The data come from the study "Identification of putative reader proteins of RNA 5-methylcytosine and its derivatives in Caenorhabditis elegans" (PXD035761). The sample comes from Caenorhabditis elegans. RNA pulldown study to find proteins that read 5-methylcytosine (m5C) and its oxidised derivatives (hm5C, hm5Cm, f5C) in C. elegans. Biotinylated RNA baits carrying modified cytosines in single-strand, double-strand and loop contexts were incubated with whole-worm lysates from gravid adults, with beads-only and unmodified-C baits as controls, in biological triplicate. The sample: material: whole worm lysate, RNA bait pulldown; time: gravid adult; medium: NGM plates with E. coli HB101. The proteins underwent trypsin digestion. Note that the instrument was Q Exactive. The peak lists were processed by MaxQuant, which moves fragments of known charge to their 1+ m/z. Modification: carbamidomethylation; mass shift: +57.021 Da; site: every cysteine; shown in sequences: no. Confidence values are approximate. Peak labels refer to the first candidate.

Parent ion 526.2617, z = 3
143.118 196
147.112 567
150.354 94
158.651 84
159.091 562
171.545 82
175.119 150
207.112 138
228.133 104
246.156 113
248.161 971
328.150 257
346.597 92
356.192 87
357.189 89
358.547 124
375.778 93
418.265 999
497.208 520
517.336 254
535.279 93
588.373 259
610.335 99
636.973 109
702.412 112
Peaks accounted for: y4 = 418.265; y2 = 248.161; y1 = 147.112; imm W = 159.091; b4-H2O = 497.208; y6 = 588.373; y5 = 517.336; y7 = 702.412; internal AVG = 228.133
Top hit: EDNRWSSNAVGITK
Assignment confidence: 0.90
Mods: none; Elemental formula: C66H105N21O24; Theoretical neutral mass: 1575.7641 Da; Precursor mass error: -0.5 ppm; Protein's organism: Caenorhabditis elegans; Precursor neutral mass: 1575.763 Da; Order not fixed by the main ion series: E1-S7, G11-I12